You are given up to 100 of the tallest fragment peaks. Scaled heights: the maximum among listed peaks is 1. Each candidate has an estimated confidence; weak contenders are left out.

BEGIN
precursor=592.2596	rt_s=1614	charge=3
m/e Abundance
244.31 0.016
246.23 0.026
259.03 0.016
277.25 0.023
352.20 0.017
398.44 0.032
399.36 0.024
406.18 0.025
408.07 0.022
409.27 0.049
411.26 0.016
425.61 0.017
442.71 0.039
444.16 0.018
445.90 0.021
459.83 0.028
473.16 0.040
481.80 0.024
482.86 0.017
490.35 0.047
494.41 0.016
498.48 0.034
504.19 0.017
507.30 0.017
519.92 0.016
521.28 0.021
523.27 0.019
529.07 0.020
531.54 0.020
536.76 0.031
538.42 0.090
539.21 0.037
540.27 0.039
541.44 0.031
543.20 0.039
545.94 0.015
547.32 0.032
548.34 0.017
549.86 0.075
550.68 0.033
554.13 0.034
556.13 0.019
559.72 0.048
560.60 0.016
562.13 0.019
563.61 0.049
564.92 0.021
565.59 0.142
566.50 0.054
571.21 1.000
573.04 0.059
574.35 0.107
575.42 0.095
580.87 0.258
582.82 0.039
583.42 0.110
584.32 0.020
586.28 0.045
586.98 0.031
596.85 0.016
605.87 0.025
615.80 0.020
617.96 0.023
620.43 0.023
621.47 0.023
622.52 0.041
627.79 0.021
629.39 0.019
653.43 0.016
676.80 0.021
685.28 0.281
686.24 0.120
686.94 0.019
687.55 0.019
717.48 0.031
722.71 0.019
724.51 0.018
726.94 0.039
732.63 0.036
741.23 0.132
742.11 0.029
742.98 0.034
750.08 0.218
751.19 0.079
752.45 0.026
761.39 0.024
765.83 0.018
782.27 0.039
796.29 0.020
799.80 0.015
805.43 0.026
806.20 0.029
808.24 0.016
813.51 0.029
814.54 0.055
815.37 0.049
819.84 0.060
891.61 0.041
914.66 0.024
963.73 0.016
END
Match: M(ox)EEDKLEAQM(ox)EYAR (secure)
Mods: oxidation on M1 and oxidation on M10 | Molecular formula: C72H115N19O29S2 | Precursor mass error: +1.1 ppm | Backbone bonds with an ion: 7 of 13 | Neutral mass: 1773.757 Da
Interpreted peaks:
246.23,y2+
277.25,b2+
406.18,b3+
409.27,y3+
538.42,y4+
685.28,y5+
686.24,y5+ iso1
741.23,y12-H2O++ or y12-NH3++
750.08,y12++
813.51,y6+

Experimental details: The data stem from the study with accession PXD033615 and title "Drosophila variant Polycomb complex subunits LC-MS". This one is from Drosophila melanogaster. Recorded for this sample: material: embryo nuclear extract; time: 12 to 24 h embryos; treatment: bait Jarid2; genotype: BioTAP-tagged transgenic line; method: BioTAP-XL affinity purification. The digest was prepared with trypsin. Fragmented using CID. Fragments were measured at unit resolution, so match them within 0.5 m/z.